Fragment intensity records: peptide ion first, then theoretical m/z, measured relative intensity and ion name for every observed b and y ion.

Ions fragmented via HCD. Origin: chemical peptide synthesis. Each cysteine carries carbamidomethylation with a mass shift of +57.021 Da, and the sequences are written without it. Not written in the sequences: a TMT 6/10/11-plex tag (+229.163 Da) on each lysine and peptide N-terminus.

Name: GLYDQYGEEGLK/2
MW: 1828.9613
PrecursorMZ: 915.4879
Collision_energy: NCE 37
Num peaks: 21
287.19 37 b1
376.28 67 y1
400.28 41 b2
489.36 12 y2
546.38 36 y3
563.34 18 b3
675.42 19 y4
678.37 100 b4
804.47 4 y5
806.42 31 b5
861.49 27 y6
969.49 13 b6
1024.55 14 y7
1026.51 9 b7
1152.61 16 y8
1155.55 13 b8
1267.64 8 y9
1284.59 12 b9
1341.62 7 b10
1430.70 6 y10
1454.70 7 b11

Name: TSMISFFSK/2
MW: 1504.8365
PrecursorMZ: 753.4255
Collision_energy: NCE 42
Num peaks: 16
331.22 51 b1
376.28 52 y1
418.25 88 b2
463.31 54 y2
549.29 100 b3
610.38 38 y3
662.37 47 b4
749.41 44 b5
757.44 19 y4
844.48 39 y5
896.47 17 b6
957.56 11 y6
1043.54 7 b7
1088.60 3 y7
1130.58 4 b8
1175.63 7 y8

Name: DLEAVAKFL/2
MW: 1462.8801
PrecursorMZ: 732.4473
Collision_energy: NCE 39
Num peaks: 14
345.20 100 b1
458.28 32 b2
587.32 77 b3
593.37 74 b7++
636.43 28 y3
658.36 92 b4
666.90 23 b8++
707.47 45 y4
757.43 68 b5
806.53 22 y5
828.47 42 b6
877.57 27 y6
1006.61 16 y7
1119.70 16 y8

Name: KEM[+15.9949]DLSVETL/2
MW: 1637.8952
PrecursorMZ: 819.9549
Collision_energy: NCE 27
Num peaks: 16
132.10 3 y1
233.15 11 y2
362.19 3 y3
546.31 12 b5++
587.43 2 b1
589.83 22 b6++
639.36 44 b7++
661.38 2 y6
703.88 100 b8++
716.47 2 b2
754.41 64 b9++
978.53 2 b4
1091.62 2 b5
1178.65 2 b6
1277.72 3 b7
1406.76 2 b8

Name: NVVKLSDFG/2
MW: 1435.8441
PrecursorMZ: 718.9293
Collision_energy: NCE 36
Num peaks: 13
223.11 1 y2
344.21 21 b1
443.28 23 b2
450.31 20 b4++
506.85 13 b5++
542.35 20 b3
550.37 10 b6++
607.88 100 b7++
681.41 6 b8++
895.51 14 y6
899.61 2 b4
994.58 11 y7
1093.65 7 y8

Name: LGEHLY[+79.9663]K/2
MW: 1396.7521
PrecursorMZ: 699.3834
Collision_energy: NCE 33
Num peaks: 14
343.25 69 b1
376.28 76 y1
400.28 32 b2
435.23 17 y4++
528.26 34 y6++
529.32 100 b3
619.31 56 y2
666.38 86 b4
732.39 51 y3
779.46 33 b5
869.45 56 y4
998.49 11 y5
1022.49 17 b6
1055.51 52 y6